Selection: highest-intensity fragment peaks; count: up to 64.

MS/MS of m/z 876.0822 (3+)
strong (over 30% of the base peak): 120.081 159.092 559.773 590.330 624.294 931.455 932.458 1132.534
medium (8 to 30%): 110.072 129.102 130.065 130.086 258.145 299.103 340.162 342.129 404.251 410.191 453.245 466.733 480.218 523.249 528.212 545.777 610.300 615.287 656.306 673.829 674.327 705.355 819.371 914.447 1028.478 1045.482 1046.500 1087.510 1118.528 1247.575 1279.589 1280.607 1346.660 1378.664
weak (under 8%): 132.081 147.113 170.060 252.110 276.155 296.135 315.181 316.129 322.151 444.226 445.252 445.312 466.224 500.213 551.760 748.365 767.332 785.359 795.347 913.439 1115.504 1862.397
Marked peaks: y1 +K (147.113), y2 +E (276.155), y3 +K (404.251), y4 +W (590.330), y5 +D (705.355), y7 +PE (931.455), y8(2+) +N (523.249), y9 +S (1132.534), y10 +F (1279.589), y11 +V (1378.664), b3 +TTH (340.162), b4 +L (453.245), b7 +HND (819.371), b7(2+) (410.191), b8 +L (932.458), b8(2+) (466.733), b9 +W (1118.528), b9(2+) (559.773), b10 +E (1247.575), b10(2+) (624.294), b11 +V (1346.660), b11(2+) (673.829), y1-18 (129.102), y1-17 (130.086), y2-18 (258.145), y7-18 (913.439), y8-17 (1028.478), y9-17 (1115.504), b3-18 (322.151), b8-18 (914.447), b10-18(2+) (615.287), internal HN (252.110), internal WK (315.181), internal WE (316.129), internal PED (342.129), internal WKE (444.226), internal LHND (480.218), internal PEDW (528.212), internal PEDWK (656.306), imm H (110.072), imm F (120.081), imm W (159.092), b11(2+) iso1 (674.327)
Leading candidate: TTHLHNDLWEVFSNPEDWKEK at M+1 (prob. 0.90)
Modified residues: none
Theoretical neutral mass: 2624.2296 Da
Intensity explained: 83%
Bond coverage: 15 of 20
Protein: Procollagen-lysine,2-oxoglutarate 5-dioxygenase 1 (PLOD1, Q02809)
Position in protein: 513-533

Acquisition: Sampled organism(s): Homo sapiens. The digest was prepared with trypsin. Ions fragmented via HCD.